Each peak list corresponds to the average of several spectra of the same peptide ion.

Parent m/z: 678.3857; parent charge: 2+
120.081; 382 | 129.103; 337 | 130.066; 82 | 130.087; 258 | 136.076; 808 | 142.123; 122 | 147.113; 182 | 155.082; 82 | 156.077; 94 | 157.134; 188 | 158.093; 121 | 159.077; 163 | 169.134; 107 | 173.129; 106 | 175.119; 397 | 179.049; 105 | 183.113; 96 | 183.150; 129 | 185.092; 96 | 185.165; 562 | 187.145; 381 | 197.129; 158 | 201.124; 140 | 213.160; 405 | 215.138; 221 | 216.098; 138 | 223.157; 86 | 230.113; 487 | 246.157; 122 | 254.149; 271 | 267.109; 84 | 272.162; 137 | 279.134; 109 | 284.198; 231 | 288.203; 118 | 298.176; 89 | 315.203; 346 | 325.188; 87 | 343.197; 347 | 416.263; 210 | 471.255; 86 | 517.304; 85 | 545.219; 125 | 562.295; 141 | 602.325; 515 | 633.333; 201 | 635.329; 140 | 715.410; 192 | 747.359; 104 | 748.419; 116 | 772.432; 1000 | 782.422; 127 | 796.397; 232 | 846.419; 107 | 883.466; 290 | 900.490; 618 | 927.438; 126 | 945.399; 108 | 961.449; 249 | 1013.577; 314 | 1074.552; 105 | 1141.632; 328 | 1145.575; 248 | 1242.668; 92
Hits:
1. ITGALQGIGEGIAR (prob. 99%)
Modifications: none; Molecular formula: C58H102N18O19; Monoisotopic mass: 1354.7569 Da; Matched intensity: 48%; Bonds covered: 11 of 13; Protein's organism: Escherichia coli; Order taken from the database: G9-E10, G11-I12
Peak identities: 158.09 y1-NH3; 159.08 internal TG; 175.12 y1; 187.15 a2; 197.13 b2-H2O; 215.14 b2; 230.11 internal TGA; 246.16 y2; 254.15 b3-H2O; 272.16 b3; 315.20 a4; 325.19 b4-H2O; 343.20 b4; 416.26 y4; 602.33 y6; 715.41 y7; 772.43 y8; 883.47 y9-NH3; 900.49 y9; 1013.58 y10; 1141.63 y12; 1242.67 y13

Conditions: Material from Escherichia coli was analysed. Fragmentation was done with HCD.